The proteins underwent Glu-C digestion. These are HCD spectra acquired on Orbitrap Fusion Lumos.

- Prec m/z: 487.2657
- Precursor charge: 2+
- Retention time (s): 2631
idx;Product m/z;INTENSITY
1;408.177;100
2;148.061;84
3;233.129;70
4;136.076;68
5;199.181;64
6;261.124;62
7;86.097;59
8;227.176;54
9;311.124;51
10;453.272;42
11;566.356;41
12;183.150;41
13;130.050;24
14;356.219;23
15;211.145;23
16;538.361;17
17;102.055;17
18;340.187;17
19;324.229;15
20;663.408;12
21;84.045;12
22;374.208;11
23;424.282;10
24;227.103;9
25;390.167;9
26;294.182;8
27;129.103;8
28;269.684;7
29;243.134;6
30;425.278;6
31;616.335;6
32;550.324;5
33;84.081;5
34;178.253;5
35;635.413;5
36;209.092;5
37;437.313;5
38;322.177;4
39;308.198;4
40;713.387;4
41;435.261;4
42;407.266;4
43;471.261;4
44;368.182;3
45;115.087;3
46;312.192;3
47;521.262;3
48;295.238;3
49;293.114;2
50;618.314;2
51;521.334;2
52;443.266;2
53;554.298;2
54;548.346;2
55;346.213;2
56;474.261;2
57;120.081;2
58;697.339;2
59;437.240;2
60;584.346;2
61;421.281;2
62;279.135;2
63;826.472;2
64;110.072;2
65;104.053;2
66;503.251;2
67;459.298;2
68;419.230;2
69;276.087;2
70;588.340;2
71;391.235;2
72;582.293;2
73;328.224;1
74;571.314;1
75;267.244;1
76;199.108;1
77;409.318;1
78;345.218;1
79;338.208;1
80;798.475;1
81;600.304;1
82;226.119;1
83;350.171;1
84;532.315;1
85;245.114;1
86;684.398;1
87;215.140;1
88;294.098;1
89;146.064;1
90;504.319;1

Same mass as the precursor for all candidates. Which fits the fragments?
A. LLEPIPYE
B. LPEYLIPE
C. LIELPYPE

Answer: A
b and y ions that find a matching peak: 11 for A, 7 for B and 8 for C.

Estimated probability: 0.99
Assignments: 408.177: y3+ | 148.061: y1+ | 233.129: internal PY-CO | 136.076: immonium Y | 199.181: a2+ | 261.124: internal PY | 86.097: immonium L/I | 227.176: b2+ | 311.124: y2+ | 453.272: b4+ | 566.356: b5+ | 183.150: internal PI-CO | 130.050: y1-H2O+ | 356.219: b3+ | 211.145: internal PI | 538.361: a5+ | 102.055: immonium E | 340.187: internal LEP | 663.408: b6+ | 84.045: immonium E-H2O | 374.208: internal IPY | 227.103: internal EP | 390.167: y3-H2O+ | 243.134: internal LE | 425.278: a4+ | 635.413: a6+ | 209.092: internal EP-H2O | 322.177: internal LEP-H2O | 308.198: internal PIP | 435.261: b4-H2O+ | 471.261: internal PIPY | 521.262: y4+ | 293.114: y2-H2O+ | 618.314: y5+ | 548.346: b5-H2O+ | 437.240: internal EPIP | 826.472: b7+ | 503.251: y4-H2O+ | 328.224: a3+ | 199.108: internal EP-CO | 338.208: b3-H2O+ | 798.475: a7+ | 600.304: y5-H2O+ | 215.140: internal LE-CO